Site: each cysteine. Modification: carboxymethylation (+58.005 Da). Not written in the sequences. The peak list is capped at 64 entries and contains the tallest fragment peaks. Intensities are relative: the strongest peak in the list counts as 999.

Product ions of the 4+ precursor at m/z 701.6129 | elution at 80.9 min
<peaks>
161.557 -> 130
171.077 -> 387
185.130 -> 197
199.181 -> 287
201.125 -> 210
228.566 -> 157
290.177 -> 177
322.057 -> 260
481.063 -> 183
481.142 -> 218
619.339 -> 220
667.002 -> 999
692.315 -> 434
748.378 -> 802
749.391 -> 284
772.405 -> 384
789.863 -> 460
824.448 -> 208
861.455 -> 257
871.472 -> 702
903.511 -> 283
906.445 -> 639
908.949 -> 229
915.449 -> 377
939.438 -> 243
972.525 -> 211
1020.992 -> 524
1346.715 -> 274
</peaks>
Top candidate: KLQIQCVVEDDKVGTDLLEEEITK
Probability: 90%
Modifications: only the fixed ones
Mass error: +0.6 ppm
Backbone bonds with an ion: 7 of 23
Source protein: Elongation factor 1-delta (Eef1d, P57776)
Residues: 242-265
Organism: Mus musculus
Residues whose order the peaks leave open: K1-C6, V8-K12, V13-D16, E20-K24
Annotated peaks: {"619.339": "y5", "748.378": "y6", "772.405": "b6", "861.455": "y7", "871.472": "b7", "906.445": "b16-H2O^2+", "908.949": "y16-NH3^2+", "915.449": "b16^2+", "1346.715": "y12"}

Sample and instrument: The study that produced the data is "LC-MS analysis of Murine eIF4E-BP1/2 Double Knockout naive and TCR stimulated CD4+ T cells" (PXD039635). Taxon: Mus musculus. Sorted naive CD4+ T cells lysed in RIPA, run into a stacking gel band, reduced, alkylated, trypsin digested; nanoLC (C18, 3 h gradient) on Orbitrap Fusion, HCD. Experimental condition: material: CD4+ T cells. Proteolytic enzyme: trypsin. Spectra were acquired on Orbitrap Fusion.